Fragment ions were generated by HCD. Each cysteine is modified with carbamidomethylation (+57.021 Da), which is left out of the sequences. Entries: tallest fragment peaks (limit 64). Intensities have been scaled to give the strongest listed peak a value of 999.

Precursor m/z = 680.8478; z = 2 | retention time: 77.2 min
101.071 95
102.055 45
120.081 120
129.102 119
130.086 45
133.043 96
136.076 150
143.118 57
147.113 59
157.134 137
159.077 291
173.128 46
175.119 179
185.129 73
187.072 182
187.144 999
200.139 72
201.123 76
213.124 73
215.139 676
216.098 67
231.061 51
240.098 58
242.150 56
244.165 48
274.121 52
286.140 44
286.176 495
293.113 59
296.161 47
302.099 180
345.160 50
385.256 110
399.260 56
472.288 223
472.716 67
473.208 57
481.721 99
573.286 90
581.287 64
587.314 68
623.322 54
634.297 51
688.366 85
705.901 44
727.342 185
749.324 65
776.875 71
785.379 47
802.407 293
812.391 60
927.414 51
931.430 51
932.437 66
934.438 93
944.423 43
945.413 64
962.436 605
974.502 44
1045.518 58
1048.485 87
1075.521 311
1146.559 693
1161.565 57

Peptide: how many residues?
12 residues.

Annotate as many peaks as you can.
* 133.043 = immonium C(cam)
* 157.134 = int IA-CO
* 175.119 = y1
* 185.129 = int IA
* 187.144 = a2
* 215.139 = b2
* 216.098 = int NT
* 274.121 = int LC
* 286.176 = b3
* 345.160 = int ALC
* 385.256 = y3
* 399.260 = b4
* 472.288 = y4
* 472.716 = y8-H2O^2+
* 473.208 = y8-NH3^2+
* 481.721 = y8^2+
* 587.314 = y5
* 688.366 = y6
* 785.379 = y7-NH3
* 802.407 = y7
* 944.423 = y8-H2O
* 945.413 = y8-NH3
* 962.436 = y8
* 1075.521 = y9
* 1146.559 = y10

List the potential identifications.
TIALCNTDSPLR
Estimated confidence: 0.99
Likely interfering peptide: DADDAVYELNGKDLCGER, 3+, precursor 680.64. Ions: b2 187.072, b3 302.099, y5 634.297, y6 749.324, y8 934.438, y9 1048.485, y10 1161.565